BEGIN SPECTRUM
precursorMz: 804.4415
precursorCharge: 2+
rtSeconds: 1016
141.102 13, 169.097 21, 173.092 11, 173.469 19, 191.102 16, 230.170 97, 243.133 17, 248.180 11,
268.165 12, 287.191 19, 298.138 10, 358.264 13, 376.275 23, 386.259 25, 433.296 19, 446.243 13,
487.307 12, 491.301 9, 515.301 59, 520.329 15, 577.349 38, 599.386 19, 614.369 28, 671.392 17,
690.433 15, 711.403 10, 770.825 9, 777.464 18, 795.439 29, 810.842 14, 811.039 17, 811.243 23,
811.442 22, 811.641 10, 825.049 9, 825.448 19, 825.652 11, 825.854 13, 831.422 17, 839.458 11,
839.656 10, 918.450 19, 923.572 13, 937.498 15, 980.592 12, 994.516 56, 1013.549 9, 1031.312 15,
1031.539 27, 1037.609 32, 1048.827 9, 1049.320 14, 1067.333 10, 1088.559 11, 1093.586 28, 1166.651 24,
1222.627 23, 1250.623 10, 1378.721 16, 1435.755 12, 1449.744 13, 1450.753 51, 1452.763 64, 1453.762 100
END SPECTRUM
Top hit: (tmt)-GVEVGC(cam)SLGSGK(tmt)
Match confidence: 99%
Next best: n/a
Modifications: a TMT 6/10/11-plex tag on the N-terminus, carbamidomethylation on C6 and a TMT 6/10/11-plex tag on K12 | Chemical formula: C62[13C]8H120N16[15N]2O22S | Calculated monoisotopic mass: 1606.8754 Da | Matched intensity: 45% | Organism: Chaetomium thermophilum | Observed mass: 1606.868 Da | Termini: one end was not made by the enzyme
Peak assignments: cleaved tag = 230.17; b1+ = 287.19; a2+ = 358.26; y1+ = 376.28; b2+ = 386.26; y2+ = 433.30; a3+ = 487.31; b3+ = 515.30; y3+ = 520.33; y4+ = 577.35; b4+ = 614.37; b5+ = 671.39; y5+ = 690.43; y6+ = 777.46; p-H2O++ = 795.44; b6+ = 831.42; b7+ = 918.45; y7+ = 937.50; y8+ = 994.52; b8+ = 1031.54; b9+ = 1088.56; y9+ = 1093.59; y10+ = 1222.63

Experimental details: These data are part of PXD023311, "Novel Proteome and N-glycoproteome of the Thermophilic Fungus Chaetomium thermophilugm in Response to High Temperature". The sample comes from Thermochaetoides thermophila. The sample: strain: CGMCC 3.17990; material: mycelium; medium: CCM medium; time: 3 days growth; temperature: 30, 50 and 55 °C mixed in one TMT set; fraction: 5. Protease used: trypsin. Precursors were fragmented using HCD; instrument: Q Exactive Plus.